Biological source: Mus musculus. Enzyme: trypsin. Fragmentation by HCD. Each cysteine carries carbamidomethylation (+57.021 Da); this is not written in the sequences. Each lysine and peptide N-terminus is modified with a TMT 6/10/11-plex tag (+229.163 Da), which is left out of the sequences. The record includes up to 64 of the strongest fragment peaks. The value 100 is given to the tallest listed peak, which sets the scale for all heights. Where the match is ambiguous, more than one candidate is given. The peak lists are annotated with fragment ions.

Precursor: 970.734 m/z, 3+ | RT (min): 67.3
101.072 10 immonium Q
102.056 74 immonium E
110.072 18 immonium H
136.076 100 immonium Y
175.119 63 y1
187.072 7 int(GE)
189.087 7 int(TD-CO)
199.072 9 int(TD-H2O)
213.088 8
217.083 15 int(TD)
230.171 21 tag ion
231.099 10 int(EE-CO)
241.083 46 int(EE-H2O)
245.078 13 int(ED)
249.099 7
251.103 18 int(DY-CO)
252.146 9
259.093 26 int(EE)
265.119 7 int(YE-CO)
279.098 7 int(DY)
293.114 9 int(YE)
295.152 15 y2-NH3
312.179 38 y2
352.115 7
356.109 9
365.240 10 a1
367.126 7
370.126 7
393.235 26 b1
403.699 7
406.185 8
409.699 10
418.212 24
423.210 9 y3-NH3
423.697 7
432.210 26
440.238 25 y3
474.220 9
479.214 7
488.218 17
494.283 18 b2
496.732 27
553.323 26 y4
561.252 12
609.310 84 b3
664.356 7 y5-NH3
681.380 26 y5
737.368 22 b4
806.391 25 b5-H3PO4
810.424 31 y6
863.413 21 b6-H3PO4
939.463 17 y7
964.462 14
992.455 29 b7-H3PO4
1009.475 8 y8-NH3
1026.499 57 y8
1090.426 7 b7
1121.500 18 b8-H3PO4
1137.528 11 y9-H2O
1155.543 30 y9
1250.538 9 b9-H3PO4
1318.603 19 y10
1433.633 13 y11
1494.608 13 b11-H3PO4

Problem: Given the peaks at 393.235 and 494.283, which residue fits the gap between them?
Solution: Gap: 101.048 | Match: threonine (T) | Residue mass: 101.048

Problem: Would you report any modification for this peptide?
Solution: Yes, it carries phosphorylation on S5.

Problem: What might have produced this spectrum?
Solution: YTDQS[Phospho]GEEEEDYESEEQLQHR - very strong, 99%